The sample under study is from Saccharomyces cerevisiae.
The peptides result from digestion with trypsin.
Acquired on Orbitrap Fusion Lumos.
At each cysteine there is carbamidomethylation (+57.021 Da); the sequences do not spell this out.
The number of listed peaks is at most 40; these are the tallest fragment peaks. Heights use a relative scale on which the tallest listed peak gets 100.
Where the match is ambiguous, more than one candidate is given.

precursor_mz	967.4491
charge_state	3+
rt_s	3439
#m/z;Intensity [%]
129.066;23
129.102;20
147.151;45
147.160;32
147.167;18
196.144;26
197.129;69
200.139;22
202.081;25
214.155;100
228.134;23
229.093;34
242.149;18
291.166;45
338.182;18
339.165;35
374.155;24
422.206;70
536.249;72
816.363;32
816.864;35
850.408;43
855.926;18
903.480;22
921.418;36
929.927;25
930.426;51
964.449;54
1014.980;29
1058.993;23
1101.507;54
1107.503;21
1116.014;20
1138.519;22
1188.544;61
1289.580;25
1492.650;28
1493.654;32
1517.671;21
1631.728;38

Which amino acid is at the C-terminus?
Lysine, written K.

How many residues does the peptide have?
27 residues long.

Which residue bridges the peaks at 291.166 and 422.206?
The gap equals 131.040 and corresponds to methionine (M), which has a residue mass of 131.040.

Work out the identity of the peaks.
129.102 y1-H2O; 200.139 int IN-CO; 202.081 int NS; 214.155 a2; 228.134 int IN; 229.093 int NN; 242.149 b2; 291.166 y3; 338.182 b3-H2O; 339.165 b3-NH3; 422.206 y4; 536.249 y5; 816.363 y15²⁺; 816.864 y15²⁺+i; 850.408 y8; 921.418 y17-NH3²⁺; 929.927 y17²⁺; 930.426 y17²⁺+i; 964.449 y9; 1014.980 y19²⁺; 1101.507 y10; 1138.519 b11-H2O; 1188.544 y11; 1289.580 y12; 1517.671 y14; 1631.728 y15

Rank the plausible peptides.
QINSNNNSGININNNTSHNSNINMGSK
Confidence: 99%

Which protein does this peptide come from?
Transcription factor SFP1 (SFP1, P32432), residues 411 to 437.

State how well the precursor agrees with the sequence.
Using the theoretical m/z of 967.4482, one obtains an error of +1.0 ppm.

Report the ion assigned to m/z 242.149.
It is b2 at m/z 242.149: the first 2 residues (QI), charge 1+.